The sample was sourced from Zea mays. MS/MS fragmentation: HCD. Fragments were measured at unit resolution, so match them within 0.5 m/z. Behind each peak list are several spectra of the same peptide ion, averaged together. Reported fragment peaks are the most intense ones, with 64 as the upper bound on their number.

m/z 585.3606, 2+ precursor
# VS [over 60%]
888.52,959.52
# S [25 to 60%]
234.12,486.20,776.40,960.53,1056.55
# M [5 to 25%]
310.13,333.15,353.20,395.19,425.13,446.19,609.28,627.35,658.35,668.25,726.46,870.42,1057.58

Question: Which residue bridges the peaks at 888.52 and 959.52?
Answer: Delta = 71.00; match: alanine (A) (residue mass 71.04).

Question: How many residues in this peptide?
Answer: 11 residues long.

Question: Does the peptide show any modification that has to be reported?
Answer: No, none to report.

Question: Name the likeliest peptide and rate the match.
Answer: IPALVETLVSK (confidence 99%)

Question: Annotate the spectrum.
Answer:
y(2): 234.12
y(3): 333.15
y(4): 446.19
y(8): 888.52
y(9): 959.52
y(10): 1056.55
b(4): 395.19
y(6)-18: 658.35
y(8)-18: 870.42
y(9) M+1: 960.53
y(10) M+1: 1057.58

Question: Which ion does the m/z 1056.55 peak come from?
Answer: m/z 1056.55 represents y(10), namely the last 10 residues (PALVETLVSK), charge 1+.

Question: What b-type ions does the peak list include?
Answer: b4.